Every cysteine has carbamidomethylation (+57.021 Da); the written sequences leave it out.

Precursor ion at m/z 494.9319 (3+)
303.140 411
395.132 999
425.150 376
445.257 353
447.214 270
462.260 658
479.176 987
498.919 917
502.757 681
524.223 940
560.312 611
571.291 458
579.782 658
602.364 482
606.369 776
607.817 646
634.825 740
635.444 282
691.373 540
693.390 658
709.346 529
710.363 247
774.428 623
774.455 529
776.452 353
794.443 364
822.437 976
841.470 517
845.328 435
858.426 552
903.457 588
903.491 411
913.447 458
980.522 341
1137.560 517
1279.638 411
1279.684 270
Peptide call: TILDHELTLNADK - 99%
PTMs: none
Backbone bonds with an ion: 7 of 12
Precursor neutral mass: 1481.774 Da
Order not shown by the fragments: L3-H5, N10-K13
Peak labels: 822.437 b7, 634.825 y11++, 774.428 y7, 560.312 y5, 691.373 y12++, 709.346 b6, 1137.560 y10-H2O, 903.491 y8, 794.443 a7, 447.214 y4

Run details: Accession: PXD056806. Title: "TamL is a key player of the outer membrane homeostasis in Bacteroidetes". Origin (species): Flavobacterium johnsoniae. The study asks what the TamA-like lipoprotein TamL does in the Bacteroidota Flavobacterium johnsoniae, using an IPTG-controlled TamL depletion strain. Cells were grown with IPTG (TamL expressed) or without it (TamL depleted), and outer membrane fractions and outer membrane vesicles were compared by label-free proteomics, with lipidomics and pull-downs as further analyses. Conditions of this sample: medium: CYE medium. Cleaved with trypsin. Acquired on timsTOF Pro.